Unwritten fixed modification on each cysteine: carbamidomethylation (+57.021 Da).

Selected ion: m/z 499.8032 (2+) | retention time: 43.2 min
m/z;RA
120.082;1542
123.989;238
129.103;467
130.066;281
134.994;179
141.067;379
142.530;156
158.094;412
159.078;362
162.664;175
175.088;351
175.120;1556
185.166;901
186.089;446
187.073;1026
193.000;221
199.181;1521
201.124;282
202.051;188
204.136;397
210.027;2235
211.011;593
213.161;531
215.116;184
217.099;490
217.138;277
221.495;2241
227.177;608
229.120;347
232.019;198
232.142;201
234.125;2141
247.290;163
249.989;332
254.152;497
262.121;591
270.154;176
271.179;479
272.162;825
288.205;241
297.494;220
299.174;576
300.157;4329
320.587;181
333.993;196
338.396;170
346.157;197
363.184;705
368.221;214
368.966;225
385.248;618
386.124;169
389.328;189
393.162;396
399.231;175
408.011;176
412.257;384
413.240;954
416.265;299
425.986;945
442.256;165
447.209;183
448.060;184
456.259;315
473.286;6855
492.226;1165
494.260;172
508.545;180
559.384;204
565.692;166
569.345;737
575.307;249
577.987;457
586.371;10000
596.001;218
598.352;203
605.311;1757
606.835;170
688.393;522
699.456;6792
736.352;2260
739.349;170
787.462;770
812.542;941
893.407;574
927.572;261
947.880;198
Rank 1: ADIILGQIR (almost certain)
Mods: none | Precursor error: -0.2 ppm | Bonds covered: 8 of 8 | Observed mass: 997.592 Da
Peak labels: [(586.37, "y5+"), (473.29, "y4+"), (699.46, "y6+"), (300.16, "b3+"), (175.12, "y1+"), (199.18, "int II-CO"), (187.07, "b2+"), (413.24, "b4+"), (812.54, "y7+"), (272.16, "a3+"), (569.35, "y5-NH3+"), (385.25, "a4+"), (227.18, "int II"), (299.17, "int LGQ"), (271.18, "y2-NH3+"), (186.09, "int GQ"), (158.09, "y1-NH3+"), (412.26, "int ILGQ"), (159.08, "a2+"), (229.12, "int DI"), (456.26, "y4-NH3+"), (416.27, "y3+"), (201.12, "int DI-CO"), (927.57, "y8+"), (288.21, "y2+")]

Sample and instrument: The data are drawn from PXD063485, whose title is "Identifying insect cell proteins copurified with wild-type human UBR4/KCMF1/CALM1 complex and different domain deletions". The sample originates from Trichoplusia ni. Experimental condition: strain: High Five cells; material: purified recombinant human UBR4/KCMF1/CALM1 complex with copurified insect proteins; extract: HisTrap affinity and size-exclusion purification. Protease for the digest: trypsin. The instrument in this experiment was Orbitrap Exploris 480; ions were fragmented by HCD.